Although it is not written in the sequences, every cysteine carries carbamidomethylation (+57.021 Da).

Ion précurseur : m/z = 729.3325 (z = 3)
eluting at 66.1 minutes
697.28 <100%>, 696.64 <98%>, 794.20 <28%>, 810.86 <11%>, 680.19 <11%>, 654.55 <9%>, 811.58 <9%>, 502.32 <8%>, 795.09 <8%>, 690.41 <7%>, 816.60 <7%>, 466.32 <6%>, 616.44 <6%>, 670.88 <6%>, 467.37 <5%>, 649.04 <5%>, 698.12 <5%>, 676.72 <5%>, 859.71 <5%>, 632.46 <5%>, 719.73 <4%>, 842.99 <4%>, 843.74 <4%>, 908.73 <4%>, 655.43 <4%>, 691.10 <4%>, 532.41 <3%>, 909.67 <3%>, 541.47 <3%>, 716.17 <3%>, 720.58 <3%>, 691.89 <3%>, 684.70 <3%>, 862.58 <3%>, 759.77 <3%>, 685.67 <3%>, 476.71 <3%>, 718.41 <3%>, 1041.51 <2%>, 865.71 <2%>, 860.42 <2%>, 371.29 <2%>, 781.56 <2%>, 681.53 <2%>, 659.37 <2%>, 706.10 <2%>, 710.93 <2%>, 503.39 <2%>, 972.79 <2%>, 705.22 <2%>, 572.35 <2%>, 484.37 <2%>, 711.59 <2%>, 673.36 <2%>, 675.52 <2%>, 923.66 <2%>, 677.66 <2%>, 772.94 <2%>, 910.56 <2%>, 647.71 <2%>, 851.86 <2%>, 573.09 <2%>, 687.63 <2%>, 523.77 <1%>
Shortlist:
1) LEKMPS[Phospho]IPEEPEHGDLER - very high
Formula: C90H145N24O35PS
Calculated monoisotopic mass: 2184.9763 Da
Mass error: -0.3 ppm
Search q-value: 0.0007
Measured neutral mass: 2184.976 Da
Stretches of unproven order: L1-K3, P5-I7, P8-E9, E10-R18
Peak identities: p-H3PO4+++ 696.64 | y13++ or y14-H3PO4++ 794.20 | y11++ 654.55 | b4 502.32 | y14++ 842.99 | y9++ 541.47 | b3 371.29 | b7-H3PO4 781.56 | b4 M+1 503.39

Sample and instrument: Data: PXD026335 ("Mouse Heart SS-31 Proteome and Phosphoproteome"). The sample is from Mus musculus. Enzyme used for proteolysis: trypsin. The data were collected using CID fragmentation. Fragment masses are of low resolution, good to about 0.5 m/z.